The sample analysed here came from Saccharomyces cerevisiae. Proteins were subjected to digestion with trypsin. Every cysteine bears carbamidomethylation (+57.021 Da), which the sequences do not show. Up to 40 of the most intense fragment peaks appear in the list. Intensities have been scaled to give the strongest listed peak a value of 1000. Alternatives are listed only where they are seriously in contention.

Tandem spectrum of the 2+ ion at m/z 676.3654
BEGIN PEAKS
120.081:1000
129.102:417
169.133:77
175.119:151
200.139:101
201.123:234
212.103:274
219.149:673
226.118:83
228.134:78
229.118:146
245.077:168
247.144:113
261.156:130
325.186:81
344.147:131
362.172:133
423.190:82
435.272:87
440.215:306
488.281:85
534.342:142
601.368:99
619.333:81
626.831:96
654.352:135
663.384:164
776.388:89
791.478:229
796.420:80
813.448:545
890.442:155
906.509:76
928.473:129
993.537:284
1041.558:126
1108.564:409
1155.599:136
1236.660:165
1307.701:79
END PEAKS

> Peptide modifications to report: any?
No, none.

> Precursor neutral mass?
With 1.00728 as the proton mass, (m/z − 1.00728) × 2 = 1350.716 Da.

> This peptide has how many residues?
Peptide length = 12 residues.

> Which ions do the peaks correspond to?
  129.10 y1-H2O
  169.13 a2
  261.16 y2
  488.28 y4
  601.37 y5
  626.83 y11^2
  796.42 y7-NH3
  813.45 y7
  928.47 y8
  1041.56 y9
  1155.60 y10

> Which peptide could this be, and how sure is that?
VPNLDPDLNLNK, confident

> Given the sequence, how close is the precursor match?
The calculated m/z equals 676.3644; accordingly, the error equals +1.4 ppm.

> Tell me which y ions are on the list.
y2, y4, y5, y7, y8, y9, y10 and y11.

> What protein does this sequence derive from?
Transcriptional regulatory protein GAT1 (GAT1, P43574), residues 45 to 56.